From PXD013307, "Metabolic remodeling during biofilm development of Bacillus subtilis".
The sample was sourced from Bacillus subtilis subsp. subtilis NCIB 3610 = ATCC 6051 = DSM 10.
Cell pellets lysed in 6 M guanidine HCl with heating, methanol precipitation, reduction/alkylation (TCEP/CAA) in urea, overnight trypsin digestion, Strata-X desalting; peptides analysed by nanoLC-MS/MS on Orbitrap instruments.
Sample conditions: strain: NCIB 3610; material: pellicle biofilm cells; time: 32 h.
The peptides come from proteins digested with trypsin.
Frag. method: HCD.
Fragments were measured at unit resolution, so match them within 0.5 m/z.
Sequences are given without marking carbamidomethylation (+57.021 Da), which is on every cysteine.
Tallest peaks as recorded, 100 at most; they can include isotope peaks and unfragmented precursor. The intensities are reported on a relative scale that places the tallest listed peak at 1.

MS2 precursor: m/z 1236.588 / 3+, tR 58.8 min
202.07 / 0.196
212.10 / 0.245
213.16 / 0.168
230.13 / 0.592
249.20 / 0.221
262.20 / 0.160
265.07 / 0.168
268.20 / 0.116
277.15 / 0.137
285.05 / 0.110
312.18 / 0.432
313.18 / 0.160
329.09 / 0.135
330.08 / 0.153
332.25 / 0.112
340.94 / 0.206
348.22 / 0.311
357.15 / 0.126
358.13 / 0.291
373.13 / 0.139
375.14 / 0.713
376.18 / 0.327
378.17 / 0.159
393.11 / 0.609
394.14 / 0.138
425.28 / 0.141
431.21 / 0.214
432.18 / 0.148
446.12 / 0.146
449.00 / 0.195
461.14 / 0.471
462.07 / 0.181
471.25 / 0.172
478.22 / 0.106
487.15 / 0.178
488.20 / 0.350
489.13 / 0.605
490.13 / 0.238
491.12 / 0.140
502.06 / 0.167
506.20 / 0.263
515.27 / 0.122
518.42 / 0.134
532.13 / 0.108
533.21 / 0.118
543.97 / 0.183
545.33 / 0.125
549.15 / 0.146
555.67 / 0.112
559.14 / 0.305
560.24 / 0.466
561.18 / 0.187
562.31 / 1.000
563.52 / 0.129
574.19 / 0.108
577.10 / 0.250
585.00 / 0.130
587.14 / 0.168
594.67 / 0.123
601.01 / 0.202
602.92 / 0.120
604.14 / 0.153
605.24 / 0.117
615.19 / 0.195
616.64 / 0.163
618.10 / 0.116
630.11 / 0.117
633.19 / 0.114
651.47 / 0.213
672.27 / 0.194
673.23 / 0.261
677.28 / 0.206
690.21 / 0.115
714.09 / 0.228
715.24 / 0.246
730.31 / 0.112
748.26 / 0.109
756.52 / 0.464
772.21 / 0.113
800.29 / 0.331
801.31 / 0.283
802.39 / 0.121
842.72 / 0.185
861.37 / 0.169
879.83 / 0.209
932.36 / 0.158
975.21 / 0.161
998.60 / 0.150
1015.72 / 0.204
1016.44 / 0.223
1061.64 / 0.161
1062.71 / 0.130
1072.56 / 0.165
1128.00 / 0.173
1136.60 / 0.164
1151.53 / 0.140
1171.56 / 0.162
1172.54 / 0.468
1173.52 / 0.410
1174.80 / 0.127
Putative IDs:
1) QTYIALGNMMTAAAQIGVDSCPIEGFQYDHIHR	99%
Modified residues: only the fixed ones
Calculated mass: 3706.7331 Da
Bond coverage: 12 of 32
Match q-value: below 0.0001
Protein's organism: Bacillus subtilis
Measured neutral mass: 3706.742 Da
Order not fixed by the main ion series: Q1-T2, A5-N8, M9-A13, A14-I16, G17-C21, P22-E24, G25-Y28, H32-R33
Assignments: 202.07 = a2 | 212.10 = b2-H2O | 230.13 = b2 | 312.18 = y2 | 375.14 = b3-H2O | 393.11 = b3 | 394.14 = b3 isotope | 425.28 = y3 | 488.20 = b4-H2O | 506.20 = b4 | 560.24 = b5-NH3 | 561.18 = b5-NH3 isotope | 562.31 = y4 | 677.28 = y5 | 730.31 = b7-NH3 | 756.52 = y12^2 | 861.37 = b8 | 1015.72 = y17^2 | 1171.56 = y20^2 | 1172.54 = y9 | 1173.52 = y9 isotope